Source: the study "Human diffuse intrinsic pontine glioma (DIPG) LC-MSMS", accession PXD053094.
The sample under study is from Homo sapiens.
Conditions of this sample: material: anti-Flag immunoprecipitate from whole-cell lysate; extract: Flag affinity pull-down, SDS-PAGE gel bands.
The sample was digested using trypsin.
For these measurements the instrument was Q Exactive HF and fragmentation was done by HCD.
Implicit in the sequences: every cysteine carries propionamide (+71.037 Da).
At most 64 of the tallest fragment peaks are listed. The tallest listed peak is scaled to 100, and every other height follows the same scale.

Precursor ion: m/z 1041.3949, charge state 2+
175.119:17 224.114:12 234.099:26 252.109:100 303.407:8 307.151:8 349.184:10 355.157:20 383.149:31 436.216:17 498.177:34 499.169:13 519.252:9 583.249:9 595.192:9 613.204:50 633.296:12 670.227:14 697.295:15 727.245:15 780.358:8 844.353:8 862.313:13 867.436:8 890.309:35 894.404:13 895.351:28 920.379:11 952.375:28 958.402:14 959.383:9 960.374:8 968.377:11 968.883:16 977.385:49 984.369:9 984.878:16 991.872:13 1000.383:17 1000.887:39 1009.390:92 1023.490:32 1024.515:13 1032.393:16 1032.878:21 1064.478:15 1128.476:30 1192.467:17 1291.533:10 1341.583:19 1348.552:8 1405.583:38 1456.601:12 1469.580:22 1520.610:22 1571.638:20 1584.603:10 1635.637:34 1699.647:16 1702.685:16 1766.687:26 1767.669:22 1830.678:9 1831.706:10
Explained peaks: b3+ (252.109), prec-CH4SO++ (1009.390), b6+ (613.204), y13-CH4SO+ (1405.583), b9+ (890.309), b5+ (498.177), y15-CH4SO+ (1635.637), b4+ (383.149), y10-CH4SO+ (1128.476), y17-CH4SO++ (952.375), b3-H2O+ (234.099), y16-CH4SO+ (1766.687), y13+ (1469.580), y14-CH4SO+ (1520.610), prec-NH3++ (1032.878), a4+ (355.157), y1+ (175.119), y10+ (1192.467), y4+ (436.216), prec-H2O++ (1032.393), y15+ (1699.647), y17++ iso1 (984.878), y6+ (697.295), b8+ (727.245), y8+ (958.402), b7+ (670.227), a9+ (862.313), y8-CH4SO+ (894.404), a3+ (224.114), y6-CH4SO+ (633.296), y14+ (1584.603), y11-CH4SO+ (1291.533), y3+ (349.184), y16+ (1830.678), y17++ (984.369), y5+ (583.249), b6-H2O+ (595.192), y5-CH4SO+ (519.252), y12-CH4SO+ (1348.552), y7+ (844.353)
Proposed peptides:
- GGHMDDGGYSM[Oxidation]NFNM[Oxidation]SSSR [99%]
Formula: C81H120N26O33S3; Calculated monoisotopic mass: 2080.7673 Da; Share of listed intensity explained: 69%; Bond coverage: 15 of 18; Neutral mass: 2080.775 Da